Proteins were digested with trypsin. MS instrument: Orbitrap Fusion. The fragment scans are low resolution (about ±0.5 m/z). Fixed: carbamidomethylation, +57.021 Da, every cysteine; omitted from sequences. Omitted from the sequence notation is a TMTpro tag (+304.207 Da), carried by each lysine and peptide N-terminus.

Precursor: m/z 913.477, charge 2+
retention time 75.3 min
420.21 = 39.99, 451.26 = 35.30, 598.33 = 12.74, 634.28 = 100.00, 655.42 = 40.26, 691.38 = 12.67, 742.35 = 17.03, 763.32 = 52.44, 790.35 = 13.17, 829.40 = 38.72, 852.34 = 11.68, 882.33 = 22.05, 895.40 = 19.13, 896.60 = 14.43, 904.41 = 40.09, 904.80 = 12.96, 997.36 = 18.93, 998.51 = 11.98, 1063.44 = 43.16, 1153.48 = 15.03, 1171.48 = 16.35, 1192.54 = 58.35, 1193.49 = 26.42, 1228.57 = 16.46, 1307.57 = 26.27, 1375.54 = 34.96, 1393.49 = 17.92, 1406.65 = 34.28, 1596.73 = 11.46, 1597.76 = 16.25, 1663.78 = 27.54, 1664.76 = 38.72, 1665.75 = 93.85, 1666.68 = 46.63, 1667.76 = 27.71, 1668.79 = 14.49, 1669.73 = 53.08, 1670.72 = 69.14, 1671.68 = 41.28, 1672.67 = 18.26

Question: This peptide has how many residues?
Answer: 11 residues long.

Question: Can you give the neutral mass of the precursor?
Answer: The m/z less the proton mass (1.00728), all multiplied by 2, is 1824.939 Da.

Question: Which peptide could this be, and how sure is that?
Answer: DVDEFSSSGFK
Estimated confidence: almost certain

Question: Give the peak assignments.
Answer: 420.21 -> b1+, 451.26 -> y1+, 598.33 -> y2+, 634.28 -> b3+, 655.42 -> y3+, 742.35 -> y4+, 763.32 -> b4+, 829.40 -> y5+, 904.41 -> p-H2O++, 997.36 -> b6+, 998.51 -> b6+ iso1, 1063.44 -> y7+, 1153.48 -> b8-H2O+, 1171.48 -> b8+, 1192.54 -> y8+, 1193.49 -> y8+ iso1, 1228.57 -> b9+, 1307.57 -> y9+, 1375.54 -> b10+, 1406.65 -> y10+

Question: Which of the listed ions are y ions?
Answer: y1, y2, y3, y4, y5, y7, y8, y9 and y10.

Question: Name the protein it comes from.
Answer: UPAR/Ly6 domain-containing protein (LOC106995352, A0A5F7ZEC1), residues 36 to 46.

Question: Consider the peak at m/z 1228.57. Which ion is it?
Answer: m/z 1228.57: b9+, the first 9 residues (DVDEFSSSG), charge 1+.